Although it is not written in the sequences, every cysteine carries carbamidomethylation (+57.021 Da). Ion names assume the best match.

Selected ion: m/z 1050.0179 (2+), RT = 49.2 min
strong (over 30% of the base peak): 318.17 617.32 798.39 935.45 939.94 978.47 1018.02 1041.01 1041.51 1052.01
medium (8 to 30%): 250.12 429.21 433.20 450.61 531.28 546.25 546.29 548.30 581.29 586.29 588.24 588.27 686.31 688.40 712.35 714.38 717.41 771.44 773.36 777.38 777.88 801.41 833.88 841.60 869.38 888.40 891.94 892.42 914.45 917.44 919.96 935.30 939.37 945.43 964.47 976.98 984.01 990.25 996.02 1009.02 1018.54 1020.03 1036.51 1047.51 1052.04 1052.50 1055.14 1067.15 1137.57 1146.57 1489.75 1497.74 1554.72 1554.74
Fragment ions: y5 548.30; y7 798.39; y8 935.45; y14++ 777.38; b5 546.29; b9 964.47; y5-NH3 531.28; y8-H2O 917.44; y14-CH4SO 1489.75; b10-H2O 1047.51; b11-H2O 1146.57; parent-CH4SO++ 1018.02; parent-H2O++ 1041.01; parent-NH3++ 1041.51; y14++ 13C 777.88
Matches:
1. FGIVEGLM[Oxidation]TTVHSYTATQK | 0.90
Mods: oxidation on M8
Chemical formula: C93H147N23O30S
Mass error: -9.2 ppm
Intensity explained: 32%
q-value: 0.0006
Precursor neutral mass: 2098.021 Da
Order not fixed by the main ion series: F1-E5, G6-T9, T10-V11, S13-Y14, T15-K19

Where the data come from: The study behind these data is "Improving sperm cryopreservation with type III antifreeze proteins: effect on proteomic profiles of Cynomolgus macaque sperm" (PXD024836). Cleavage enzyme: trypsin. The experiment used timsTOF Pro as its mass spectrometer.